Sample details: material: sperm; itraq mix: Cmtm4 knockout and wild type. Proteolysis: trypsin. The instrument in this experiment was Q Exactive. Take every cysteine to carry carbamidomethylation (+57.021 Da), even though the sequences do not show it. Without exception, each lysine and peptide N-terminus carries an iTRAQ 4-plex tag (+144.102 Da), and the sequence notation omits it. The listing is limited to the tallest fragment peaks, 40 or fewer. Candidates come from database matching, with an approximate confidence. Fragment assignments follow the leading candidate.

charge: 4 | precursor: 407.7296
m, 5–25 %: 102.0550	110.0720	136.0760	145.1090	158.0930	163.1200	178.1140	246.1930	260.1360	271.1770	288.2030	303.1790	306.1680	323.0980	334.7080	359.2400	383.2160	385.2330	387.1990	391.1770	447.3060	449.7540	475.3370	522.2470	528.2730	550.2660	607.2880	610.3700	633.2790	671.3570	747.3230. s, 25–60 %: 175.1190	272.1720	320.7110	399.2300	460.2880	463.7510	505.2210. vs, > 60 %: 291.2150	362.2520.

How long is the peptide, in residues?
11 residues in total.

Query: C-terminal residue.
R, that is, arginine.

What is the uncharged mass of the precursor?
(m/z − 1.00728) × 4 = 1626.889 Da.

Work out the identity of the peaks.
[(175.1190, "y1"), (288.2030, "y2"), (359.2400, "y3"), (460.2880, "y4"), (334.7080, "b3++"), (399.2300, "b4++"), (463.7510, "b5++"), (528.2730, "b6++"), (158.0930, "y1-NH3"), (271.1770, "y2-NH3"), (102.0550, "imm. E"), (110.0720, "imm. H"), (145.1090, "whole tag")]

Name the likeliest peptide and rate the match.
KNHEEEITALR (confidence 99%)

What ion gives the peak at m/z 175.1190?
The peak at m/z 175.1190 is the ion y1, which here means the last residue (R), charge 1+.

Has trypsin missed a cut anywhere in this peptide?
Missed cleavages: 1; C-terminal to K1.

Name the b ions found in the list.
b3, b4, b5 and b6.